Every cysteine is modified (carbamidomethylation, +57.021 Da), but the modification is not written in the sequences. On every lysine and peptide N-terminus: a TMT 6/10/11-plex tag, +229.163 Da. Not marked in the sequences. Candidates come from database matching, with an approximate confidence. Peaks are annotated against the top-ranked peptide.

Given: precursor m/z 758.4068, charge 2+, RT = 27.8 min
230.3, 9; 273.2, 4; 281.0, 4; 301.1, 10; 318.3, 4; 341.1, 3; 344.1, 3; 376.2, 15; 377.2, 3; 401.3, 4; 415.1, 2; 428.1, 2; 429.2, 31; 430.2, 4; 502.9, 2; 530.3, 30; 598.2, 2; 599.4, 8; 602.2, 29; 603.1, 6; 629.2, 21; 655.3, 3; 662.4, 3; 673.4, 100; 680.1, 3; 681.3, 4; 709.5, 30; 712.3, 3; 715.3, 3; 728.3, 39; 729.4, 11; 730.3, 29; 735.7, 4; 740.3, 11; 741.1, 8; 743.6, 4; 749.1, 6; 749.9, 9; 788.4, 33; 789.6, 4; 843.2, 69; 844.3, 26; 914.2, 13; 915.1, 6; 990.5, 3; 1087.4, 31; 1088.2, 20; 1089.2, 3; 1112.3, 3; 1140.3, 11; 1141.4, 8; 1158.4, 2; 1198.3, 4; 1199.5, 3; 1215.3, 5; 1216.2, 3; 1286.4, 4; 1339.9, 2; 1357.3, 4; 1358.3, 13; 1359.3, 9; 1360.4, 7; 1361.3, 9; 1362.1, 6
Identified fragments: y_1 = 376.2, y_3 = 602.2, y_4 = 673.4, y_5 = 788.4, y_7 = 990.5, y_8 = 1087.4, b_1 = 301.1, b_2 = 429.2, b_5 = 728.3, b_6 = 843.2, b_7 = 914.2, y_4-H2O = 655.3, a_1 = 273.2, a_2 = 401.3, y_1 isotope = 377.2, b_2 isotope = 430.2, y_3 isotope = 603.1, b_5 isotope = 729.4, b_6 isotope = 844.3, b_7 isotope = 915.1, y_8 isotope = 1088.2
Interpretation: AQPSDN[Deamidated]APEK (confident)
Molecular formula: C59[13C]8H108N14[15N]2O23 | Calculated monoisotopic mass: 1514.7982 Da | Cleavages seen: 7 of 9 | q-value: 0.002 | Protein match: Myc box-dependent-interacting protein 1 (Bin1, O08539) | Position in protein: 283-292 | Taxon: Mus musculus | Order not fixed by the main ion series: S4-D5, P8-E9

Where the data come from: Organisms in this study: Homo sapiens and Mus musculus. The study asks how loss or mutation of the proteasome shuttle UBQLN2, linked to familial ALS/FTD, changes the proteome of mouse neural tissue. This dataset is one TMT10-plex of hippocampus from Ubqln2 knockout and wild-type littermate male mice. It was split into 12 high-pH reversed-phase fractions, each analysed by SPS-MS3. Sample details: material: hippocampus; tmt channels: Ubqln2 knockout and wild type littermates mixed; method: TMT10-plex SPS-MS3, Orbitrap Fusion; fraction: 6. Digestion: trypsin. These are CID spectra. MS2 resolution: low (0.5 m/z tolerance).